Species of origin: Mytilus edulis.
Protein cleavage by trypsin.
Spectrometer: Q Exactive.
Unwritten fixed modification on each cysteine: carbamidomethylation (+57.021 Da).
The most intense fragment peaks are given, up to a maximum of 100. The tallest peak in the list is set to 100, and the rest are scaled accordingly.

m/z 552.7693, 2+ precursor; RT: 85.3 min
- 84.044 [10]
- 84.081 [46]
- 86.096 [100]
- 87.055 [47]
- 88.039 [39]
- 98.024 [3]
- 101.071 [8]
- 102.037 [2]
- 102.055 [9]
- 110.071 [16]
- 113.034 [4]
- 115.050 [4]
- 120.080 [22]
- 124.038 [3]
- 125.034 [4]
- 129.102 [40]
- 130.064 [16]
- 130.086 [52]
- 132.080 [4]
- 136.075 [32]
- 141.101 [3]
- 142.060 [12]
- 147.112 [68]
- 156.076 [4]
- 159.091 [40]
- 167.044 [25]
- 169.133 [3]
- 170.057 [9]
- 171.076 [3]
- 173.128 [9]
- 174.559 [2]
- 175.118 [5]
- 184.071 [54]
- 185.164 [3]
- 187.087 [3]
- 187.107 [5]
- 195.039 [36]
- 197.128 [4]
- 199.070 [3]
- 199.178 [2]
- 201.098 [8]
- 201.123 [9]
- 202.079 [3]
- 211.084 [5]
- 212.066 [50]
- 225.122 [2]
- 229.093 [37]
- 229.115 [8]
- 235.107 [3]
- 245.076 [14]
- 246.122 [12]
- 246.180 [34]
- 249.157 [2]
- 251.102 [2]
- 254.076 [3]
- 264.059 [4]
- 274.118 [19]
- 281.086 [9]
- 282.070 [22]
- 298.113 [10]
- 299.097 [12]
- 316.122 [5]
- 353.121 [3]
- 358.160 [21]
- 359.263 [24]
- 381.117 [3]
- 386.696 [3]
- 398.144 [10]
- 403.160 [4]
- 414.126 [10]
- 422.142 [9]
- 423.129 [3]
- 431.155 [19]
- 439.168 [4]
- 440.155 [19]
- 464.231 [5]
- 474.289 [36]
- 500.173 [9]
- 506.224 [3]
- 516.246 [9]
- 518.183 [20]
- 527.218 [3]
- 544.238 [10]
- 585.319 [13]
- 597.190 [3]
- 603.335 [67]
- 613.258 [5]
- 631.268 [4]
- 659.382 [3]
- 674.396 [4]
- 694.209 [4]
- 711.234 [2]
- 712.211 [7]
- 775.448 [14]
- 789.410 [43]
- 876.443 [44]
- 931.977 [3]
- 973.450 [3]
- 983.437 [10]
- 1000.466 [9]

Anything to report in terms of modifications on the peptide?
No.

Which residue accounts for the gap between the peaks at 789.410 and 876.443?
Peak-to-peak difference 87.033; matches serine (S), residue mass 87.032.

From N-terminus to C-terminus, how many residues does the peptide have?
9 residues.

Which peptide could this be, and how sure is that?
NNSWEDLVK
Match probability: 99%

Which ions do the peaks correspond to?
84.044 immonium E-H2O | 84.081 immonium K-NH3 | 86.096 immonium L/I | 87.055 a1 | 88.039 immonium D | 102.055 immonium E | 129.102 y1-H2O | 130.086 y1-NH3 | 147.112 y1 | 159.091 immonium W | 184.071 int NS-H2O | 201.098 a2 | 201.123 int DL-CO | 202.079 int NS | 211.084 b2-H2O | 212.066 b2-NH3 | 229.093 b2 | 229.115 int DL | 245.076 int ED | 246.122 int SW-CO | 246.180 y2 | 274.118 int SW | 298.113 b3-H2O | 299.097 b3-NH3 | 316.122 b3 | 358.160 int EDL | 359.263 y3 | 386.696 y6-NH3++ | 403.160 int SWE | 431.155 int WED | 474.289 y4 | 518.183 int SWED | 544.238 int WEDL | 585.319 y5-H2O | 603.335 y5 | 789.410 y6 | 876.443 y7 | 973.450 y8-NH3

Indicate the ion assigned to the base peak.
The signal at m/z 86.096 is annotated immonium L/I: the immonium ion of leucine or isoleucine.